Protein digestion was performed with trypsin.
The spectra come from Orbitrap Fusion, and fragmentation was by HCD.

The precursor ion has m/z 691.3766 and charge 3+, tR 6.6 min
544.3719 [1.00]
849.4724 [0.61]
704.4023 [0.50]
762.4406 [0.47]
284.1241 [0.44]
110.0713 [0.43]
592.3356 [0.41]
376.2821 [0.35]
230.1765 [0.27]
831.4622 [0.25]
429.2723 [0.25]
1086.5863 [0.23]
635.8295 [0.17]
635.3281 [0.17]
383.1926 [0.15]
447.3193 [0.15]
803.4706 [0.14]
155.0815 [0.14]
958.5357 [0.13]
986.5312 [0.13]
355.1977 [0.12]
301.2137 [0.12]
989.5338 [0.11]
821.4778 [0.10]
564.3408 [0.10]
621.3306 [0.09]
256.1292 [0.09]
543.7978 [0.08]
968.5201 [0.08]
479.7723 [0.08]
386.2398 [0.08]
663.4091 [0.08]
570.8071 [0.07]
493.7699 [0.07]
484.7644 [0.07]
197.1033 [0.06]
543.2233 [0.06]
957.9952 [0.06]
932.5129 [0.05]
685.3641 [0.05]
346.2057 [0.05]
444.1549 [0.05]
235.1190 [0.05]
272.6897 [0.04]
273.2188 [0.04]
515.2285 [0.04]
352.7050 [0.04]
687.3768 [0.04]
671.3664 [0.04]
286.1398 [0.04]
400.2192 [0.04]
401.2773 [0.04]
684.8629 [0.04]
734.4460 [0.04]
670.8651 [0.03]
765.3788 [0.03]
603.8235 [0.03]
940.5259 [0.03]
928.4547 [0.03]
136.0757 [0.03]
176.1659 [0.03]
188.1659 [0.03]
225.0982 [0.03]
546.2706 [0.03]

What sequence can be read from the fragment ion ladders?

The precursor has m/z 691.3766 and charge 3+, which gives a neutral mass of 2071.108 Da.

Reading the y ions from the C-terminus, with water plus a proton (19.018) as the start:
y1 376.2821: +357.2643 = K(+229.16)
y2 447.3193: +71.0372 = A
y3 544.3719: +97.0526 = P
y4 704.4023: +160.0304 = C(+57.02)
y5 803.4706: +99.0683 = V
y6 932.5129: +129.0423 = E
y7 989.5338: +57.0209 = G
y8 1086.5863: +97.0525 = P
From the last y ion to the intact peptide (MH+): 985.53 = an unread stretch

The b ladder begins at 1.007 (a proton) and is read from the N-terminus:
b1 301.2137: +300.2064 = A with the terminal +229.16
b2 429.2723: +128.0586 = Q
b3 592.3356: +163.0633 = Y
b5 762.4406: +170.1050 = a gap consistent with A + V, or G + L/I
b6 849.4724: +87.0318 = S
b7 986.5312: +137.0588 = H

Reading, N- to C-terminus: (+229.16)-AQY{170.1050}SHPGEVC(+57.02)PAK(+229.16) (unresolved stretches are given as masses).

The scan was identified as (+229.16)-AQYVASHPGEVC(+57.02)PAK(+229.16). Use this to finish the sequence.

170.1050 = VA (calculated 170.106)
Peptide mass: 2071.093 Da (calculated).

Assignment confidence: very strong
Identified fragments: 110.0713 -> immonium H | 136.0757 -> immonium Y | 155.0815 -> PG internal | 197.1033 -> SH-CO internal | 225.0982 -> SH internal | 235.1190 -> HP internal | 272.6897 -> y3++ | 273.2188 -> a1 | 284.1241 -> PGE internal | 286.1398 -> GEV internal | 301.2137 -> b1 | 352.7050 -> y4++ | 376.2821 -> y1 | 383.1926 -> PGEV internal | 401.2773 -> a2 | 429.2723 -> b2 | 447.3193 -> y2 | 484.7644 -> b7-H2O++ | 493.7699 -> b7++ | 543.2233 -> PGEVC(+57.02) internal | 543.7978 -> y8++ | 544.3719 -> y3 | 564.3408 -> a3 | 570.8071 -> b9++ | 592.3356 -> b3 | 635.3281 -> b10++ | 635.8295 -> b10++ 13C | 684.8629 -> b11++ | 685.3641 -> parent-H2O+++ | 687.3768 -> y4-NH3 | 704.4023 -> y4 | 734.4460 -> a5 | 762.4406 -> b5 | 803.4706 -> y5 | 821.4778 -> a6 | 831.4622 -> b6-H2O | 849.4724 -> b6 | 932.5129 -> y6 | 958.5357 -> a7 | 968.5201 -> b7-H2O | 986.5312 -> b7 | 989.5338 -> y7 | 1086.5863 -> y8